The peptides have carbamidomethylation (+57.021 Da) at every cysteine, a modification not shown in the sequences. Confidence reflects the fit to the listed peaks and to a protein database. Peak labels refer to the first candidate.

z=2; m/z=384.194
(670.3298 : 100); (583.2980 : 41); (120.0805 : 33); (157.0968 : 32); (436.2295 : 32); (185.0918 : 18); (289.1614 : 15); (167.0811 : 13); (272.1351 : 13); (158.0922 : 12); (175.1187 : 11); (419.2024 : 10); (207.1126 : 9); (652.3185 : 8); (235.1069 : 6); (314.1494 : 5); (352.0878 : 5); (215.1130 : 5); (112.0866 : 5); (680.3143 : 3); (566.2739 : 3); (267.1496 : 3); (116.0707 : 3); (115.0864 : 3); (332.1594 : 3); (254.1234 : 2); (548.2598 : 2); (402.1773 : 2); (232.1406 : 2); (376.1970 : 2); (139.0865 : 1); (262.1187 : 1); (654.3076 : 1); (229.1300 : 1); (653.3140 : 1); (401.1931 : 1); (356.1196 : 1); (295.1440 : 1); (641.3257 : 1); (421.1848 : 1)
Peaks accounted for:
- 175.1187: y1+
- 232.1406: y2+
- 289.1614: y3+
- 436.2295: y4+
- 583.2980: y5+
- 670.3298: y6+
- 185.0918: b2+
- 332.1594: b3+
- 158.0922: y1-NH3+
- 215.1130: y2-NH3+
- 272.1351: y3-NH3+
- 419.2024: y4-NH3+
- 566.2739: y5-NH3+
- 652.3185: y6-H2O+
- 167.0811: b2-H2O+
- 314.1494: b3-H2O+
- 157.0968: a2+
- 207.1126: internal-SF-CO
- 235.1069: internal-SF
- 262.1187: internal-FGG
- 267.1496: internal-FF-CO
- 295.1440: internal-FF
- 112.0866: Imm-R-NH3
- 120.0805: Imm-F
Proposed peptide: PSFFGGR, probability 99%
PTMs: none; Share of listed intensity explained: 92%; Bond coverage: 6 of 6; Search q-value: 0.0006; Measured neutral mass: 766.373 Da

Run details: Recorded for this sample: organism: Brassica napus; material: rapeseed protein isolate; extract: alkaline extraction, acid precipitation, soluble at pH 7.2, ultrafiltration 3 kDa. Proteins were digested with trypsin. Recorded with HCD fragmentation (instrument: Orbitrap Exploris 480).